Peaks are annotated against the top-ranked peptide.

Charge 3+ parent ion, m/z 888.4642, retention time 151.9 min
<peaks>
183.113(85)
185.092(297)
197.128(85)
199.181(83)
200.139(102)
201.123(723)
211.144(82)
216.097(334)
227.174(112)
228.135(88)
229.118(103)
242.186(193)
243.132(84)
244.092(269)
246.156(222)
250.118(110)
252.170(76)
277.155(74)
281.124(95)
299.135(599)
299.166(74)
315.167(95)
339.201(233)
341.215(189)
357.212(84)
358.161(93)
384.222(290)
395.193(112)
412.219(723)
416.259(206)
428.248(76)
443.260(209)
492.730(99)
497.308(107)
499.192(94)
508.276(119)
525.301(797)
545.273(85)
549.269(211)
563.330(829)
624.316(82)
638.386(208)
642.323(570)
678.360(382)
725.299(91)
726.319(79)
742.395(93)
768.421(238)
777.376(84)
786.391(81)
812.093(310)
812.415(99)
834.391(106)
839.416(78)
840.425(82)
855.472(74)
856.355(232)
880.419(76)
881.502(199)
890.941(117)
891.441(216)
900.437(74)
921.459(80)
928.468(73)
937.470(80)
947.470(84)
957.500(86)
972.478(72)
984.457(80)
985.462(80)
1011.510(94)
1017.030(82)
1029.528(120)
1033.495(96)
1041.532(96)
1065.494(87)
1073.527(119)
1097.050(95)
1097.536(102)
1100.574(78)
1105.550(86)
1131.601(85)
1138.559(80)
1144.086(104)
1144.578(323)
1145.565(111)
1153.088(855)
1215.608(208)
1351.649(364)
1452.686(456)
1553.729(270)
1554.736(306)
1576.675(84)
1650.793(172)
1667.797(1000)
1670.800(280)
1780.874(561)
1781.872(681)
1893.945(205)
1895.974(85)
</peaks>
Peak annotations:
- 246.16: y2 +AR
- 416.26: y4 +GL
- 563.33: y5 +F
- 678.36: y6 +D
- 1895.97: y17
- 1105.55: y20^2+ +SNL
- 229.12: b2 +DL
- 357.21: b3 +K
- 768.42: b7
- 881.50: b8 +L
- 1153.09: b21^2+
- 1097.05: y20-17^2+
- 1145.57: y21-17^2+
- 339.20: b3-18
- 812.42: b15-18^2+
- 1144.09: b21-18^2+
- 1144.58: b21-17^2+
- 201.12: a2
- 281.12: int(PSN-18)
- 299.14: int(PSN)
- 315.17: int(SNL)
- 341.22: int(NLL)
- 412.22: int(PSNL)
- 428.25: int(SNLL)
- 525.30: int(PSNLL)
- 638.39: int(PSNLLL)
Leading candidate: DLKPSNLLLNTTCDLKICDFGLAR
Reliability: 60%
Alternative assignments: DLKPSNLLINTTCDLKICDFGLAR (30%)
Observed mass: 2662.371 Da

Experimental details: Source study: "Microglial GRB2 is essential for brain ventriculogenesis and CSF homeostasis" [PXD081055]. The analysed material came from Mus musculus. The sample: material: whole brain; genotype: wild type (Grb2 fl/fl control). The protein sample was treated with trypsin for digestion. Instrument: Q Exactive Plus; fragmentation: HCD.